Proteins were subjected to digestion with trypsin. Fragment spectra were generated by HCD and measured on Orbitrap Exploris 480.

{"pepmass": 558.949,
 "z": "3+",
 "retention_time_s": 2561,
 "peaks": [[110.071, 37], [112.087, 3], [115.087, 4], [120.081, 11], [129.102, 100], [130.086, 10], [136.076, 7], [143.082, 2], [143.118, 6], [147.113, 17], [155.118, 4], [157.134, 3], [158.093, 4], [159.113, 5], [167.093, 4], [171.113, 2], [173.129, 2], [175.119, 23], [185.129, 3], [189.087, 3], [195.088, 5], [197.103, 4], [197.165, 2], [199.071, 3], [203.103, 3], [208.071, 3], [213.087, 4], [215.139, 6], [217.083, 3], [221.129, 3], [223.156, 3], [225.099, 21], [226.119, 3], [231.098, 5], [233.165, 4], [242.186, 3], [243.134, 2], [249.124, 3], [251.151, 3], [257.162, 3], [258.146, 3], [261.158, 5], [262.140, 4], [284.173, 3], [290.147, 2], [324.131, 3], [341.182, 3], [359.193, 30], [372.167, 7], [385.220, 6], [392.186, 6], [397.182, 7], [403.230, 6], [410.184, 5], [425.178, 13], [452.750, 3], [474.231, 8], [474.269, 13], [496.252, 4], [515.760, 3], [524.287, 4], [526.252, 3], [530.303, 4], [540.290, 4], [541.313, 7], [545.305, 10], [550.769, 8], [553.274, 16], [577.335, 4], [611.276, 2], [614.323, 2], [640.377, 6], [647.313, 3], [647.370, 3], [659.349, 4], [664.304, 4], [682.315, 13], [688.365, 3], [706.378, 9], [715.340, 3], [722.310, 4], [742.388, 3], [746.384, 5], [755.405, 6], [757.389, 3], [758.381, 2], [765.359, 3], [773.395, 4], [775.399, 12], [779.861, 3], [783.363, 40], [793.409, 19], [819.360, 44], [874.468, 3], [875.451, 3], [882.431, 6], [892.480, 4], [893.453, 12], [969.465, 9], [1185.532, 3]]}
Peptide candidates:
* KLFTSESVTEGHPDK - 0.99
Modified residues: none | Chemical formula: C73H115N19O26 | Intensity explained: 51% | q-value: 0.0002 | Observed mass: 1673.825 Da | Order taken from the database: K1-L2, F3-T4
Explained peaks:
110.071  immonium H
120.081  immonium F
129.102  y1-H2O+
130.086  y1-NH3+
147.113  y1+
242.186  b2+
262.140  y2+
324.131  EGH internal
341.182  y3-H2O+
359.193  y3+
392.186  y7++
425.178  TEGH internal
496.252  y4+
553.274  y5+
577.335  b5+
664.304  y6-H2O+
682.315  y6+
688.365  b6-H2O+
706.378  b6+
765.359  y7-H2O+
775.399  b7-H2O+
783.363  y7+
793.409  b7+
874.468  b8-H2O+
875.451  b8-NH3+
882.431  y8+
892.480  b8+
969.465  y9+
1185.532  y11+
Likely also present: KGQNIVDM[Oxidation]NNAAIDR, charge 3, m/z 558.95; its peaks: y1+ 175.119, y2+ 290.147, y3+ 403.230, y4+ 474.269, b5+ 541.313, y5+ 545.305, b6+ 640.377, y6+ 659.349, b7+ 755.405, y7+ 773.395